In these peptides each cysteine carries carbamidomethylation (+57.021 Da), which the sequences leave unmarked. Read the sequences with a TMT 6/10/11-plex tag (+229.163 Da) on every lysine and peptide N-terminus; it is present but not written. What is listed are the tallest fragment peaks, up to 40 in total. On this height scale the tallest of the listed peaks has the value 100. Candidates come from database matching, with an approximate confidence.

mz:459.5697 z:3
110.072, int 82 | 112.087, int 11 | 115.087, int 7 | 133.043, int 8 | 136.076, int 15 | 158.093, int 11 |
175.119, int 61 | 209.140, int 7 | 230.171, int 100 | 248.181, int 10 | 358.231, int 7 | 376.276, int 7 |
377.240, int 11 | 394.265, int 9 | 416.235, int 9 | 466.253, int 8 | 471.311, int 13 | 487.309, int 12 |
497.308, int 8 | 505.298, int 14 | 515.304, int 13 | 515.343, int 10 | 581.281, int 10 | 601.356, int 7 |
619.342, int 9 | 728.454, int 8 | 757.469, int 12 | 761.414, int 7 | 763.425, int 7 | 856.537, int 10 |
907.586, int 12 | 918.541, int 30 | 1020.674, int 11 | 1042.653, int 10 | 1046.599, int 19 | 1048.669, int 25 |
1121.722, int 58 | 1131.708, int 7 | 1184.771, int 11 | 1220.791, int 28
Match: FQNLDM(+15.99)AHR
Confidence: 95%
Modified residues: oxidation on M6
Monoisotopic mass: 1375.6870 Da
Backbone bonds with an ion: 4 of 8
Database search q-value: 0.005
Protein's organism: Homo sapiens
Precursor neutral mass: 1375.687 Da
Order not shown by the fragments: L4-H8
Peak annotations:
- Imm-H, 110.072
- Imm-R-NH3, 112.087
- y(1)-NH3, 158.093
- y(1), 175.119
- whole tag, 230.171
- b(1), 377.240
- y(4)-CH4SO, 466.253
- b(2), 505.298
- y(5)-CH4SO, 581.281
- b(3), 619.342

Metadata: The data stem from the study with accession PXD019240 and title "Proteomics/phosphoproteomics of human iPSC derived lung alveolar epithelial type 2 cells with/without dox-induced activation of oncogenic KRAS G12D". This sample is of Homo sapiens origin. Sample conditions: strain: iPSC line with NKX2-1 GFP and SFTPC tdTomato reporters; material: iPSC-derived alveolar epithelial type 2 cells; genotype: doxycycline-inducible KRAS G12D in AAVS1; extract: whole proteome; tmt mix: doxycycline vs vehicle. The digesting enzyme was trypsin. The instrument used was Q Exactive HF-X. These are deconvoluted peaks, so an ion of higher charge, the precursor included, can appear at its 1+ m/z.